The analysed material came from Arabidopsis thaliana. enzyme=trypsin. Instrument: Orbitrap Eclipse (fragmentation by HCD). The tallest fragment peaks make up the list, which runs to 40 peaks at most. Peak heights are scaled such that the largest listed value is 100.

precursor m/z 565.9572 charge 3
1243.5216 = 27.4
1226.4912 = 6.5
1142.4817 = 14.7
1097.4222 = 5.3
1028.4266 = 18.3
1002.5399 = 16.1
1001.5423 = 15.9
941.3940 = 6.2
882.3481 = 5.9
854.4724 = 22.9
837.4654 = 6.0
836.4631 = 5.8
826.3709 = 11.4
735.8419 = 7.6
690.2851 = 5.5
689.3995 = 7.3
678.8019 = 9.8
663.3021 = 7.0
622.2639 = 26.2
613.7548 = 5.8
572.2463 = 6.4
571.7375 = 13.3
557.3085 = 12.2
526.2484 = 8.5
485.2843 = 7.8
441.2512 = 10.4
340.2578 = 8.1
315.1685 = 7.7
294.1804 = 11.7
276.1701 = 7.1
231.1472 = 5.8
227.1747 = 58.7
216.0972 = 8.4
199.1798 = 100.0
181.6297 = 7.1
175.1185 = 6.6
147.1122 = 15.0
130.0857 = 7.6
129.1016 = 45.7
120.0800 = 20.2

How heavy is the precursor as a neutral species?
That works out to 1694.850 Da: (m/z − 1.00728) × 3.

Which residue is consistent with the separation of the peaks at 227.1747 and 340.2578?
The match is leucine or isoleucine (L/I): gap 113.0831, residue mass 113.0841.

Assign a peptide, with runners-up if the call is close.
  LLLITNSDYHYTDK	99%

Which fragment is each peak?
ion	m/z
a2	199.1798
b2	227.1747
y1-H2O	129.1016
y10	1243.5216
y10++	622.2639
y8	1028.4266
y1	147.1122
y9	1142.4817
y9++	571.7375
y6	826.3709
y11++	678.8019
y4	526.2484
internal TN	216.0972
b3	340.2578
y1-NH3	130.0857
y5	663.3021
y10-NH3	1226.4912
y7	941.3940
y10-NH3++	613.7548
Probably co-isolated: KFTNVVFFK (2+, m/z 565.32): b2 276.1701, y2 294.1804, y3 441.2512, b6 689.3995, b7 836.4631, y7 854.4724, y8 1001.5423